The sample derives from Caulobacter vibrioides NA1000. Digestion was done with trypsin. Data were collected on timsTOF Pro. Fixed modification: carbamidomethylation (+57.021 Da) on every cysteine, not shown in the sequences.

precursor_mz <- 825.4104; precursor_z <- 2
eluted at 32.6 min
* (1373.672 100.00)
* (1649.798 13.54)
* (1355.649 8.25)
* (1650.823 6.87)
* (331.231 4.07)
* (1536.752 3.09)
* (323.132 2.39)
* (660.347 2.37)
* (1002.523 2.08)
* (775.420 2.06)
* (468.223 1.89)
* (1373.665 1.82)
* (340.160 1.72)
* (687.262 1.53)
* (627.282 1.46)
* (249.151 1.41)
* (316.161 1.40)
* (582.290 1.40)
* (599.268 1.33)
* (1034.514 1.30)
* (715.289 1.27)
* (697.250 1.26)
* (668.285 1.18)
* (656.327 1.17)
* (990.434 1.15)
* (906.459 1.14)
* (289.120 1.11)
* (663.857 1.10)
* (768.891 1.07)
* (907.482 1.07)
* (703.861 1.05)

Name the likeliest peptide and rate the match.
1. IYPNQQMDSELIAK (high, 99%)

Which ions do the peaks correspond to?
{"y3": 331.23, "y7": 775.42, "y8": 906.46, "y9": 1034.51, "y12": 1373.67, "b8": 990.43, "y12-H2O": 1355.65, "internal PNQ": 340.16, "internal PNQQ": 468.22}

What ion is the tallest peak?
m/z 1373.672, ion y12, the last 12 residues (PNQQMDSELIAK), charge 1+.

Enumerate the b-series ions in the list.
b8.

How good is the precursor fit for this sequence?
The calculated value is m/z 825.4138, and the resulting error is -4.1 ppm.